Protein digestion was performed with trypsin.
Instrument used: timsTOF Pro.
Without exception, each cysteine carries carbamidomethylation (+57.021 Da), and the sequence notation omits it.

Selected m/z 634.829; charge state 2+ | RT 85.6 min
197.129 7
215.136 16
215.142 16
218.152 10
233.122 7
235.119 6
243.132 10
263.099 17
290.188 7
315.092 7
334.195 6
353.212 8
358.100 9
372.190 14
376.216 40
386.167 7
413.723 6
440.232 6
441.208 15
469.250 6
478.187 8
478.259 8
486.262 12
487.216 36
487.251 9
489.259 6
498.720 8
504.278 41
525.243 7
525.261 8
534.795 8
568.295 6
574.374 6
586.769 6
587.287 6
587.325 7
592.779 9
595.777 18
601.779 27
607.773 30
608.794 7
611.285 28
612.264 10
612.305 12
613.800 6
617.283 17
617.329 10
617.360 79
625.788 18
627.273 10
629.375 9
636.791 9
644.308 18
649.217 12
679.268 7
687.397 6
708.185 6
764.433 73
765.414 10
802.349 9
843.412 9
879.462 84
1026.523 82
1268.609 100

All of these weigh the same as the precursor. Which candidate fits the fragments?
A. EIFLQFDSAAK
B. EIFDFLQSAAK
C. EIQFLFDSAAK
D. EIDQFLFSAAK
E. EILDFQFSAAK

Selected: B, EIFDFLQSAAK.

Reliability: very strong
Marked peaks:
y2 218.152
y4 376.216
y5 504.278
y6 617.360
y7 764.433
y8 879.462
y8 2+ 440.232
y9 1026.523
b2 243.132
y5-H2O 486.262
y5-NH3 487.251
b3-H2O 372.190
b4-H2O 487.216
a2 215.142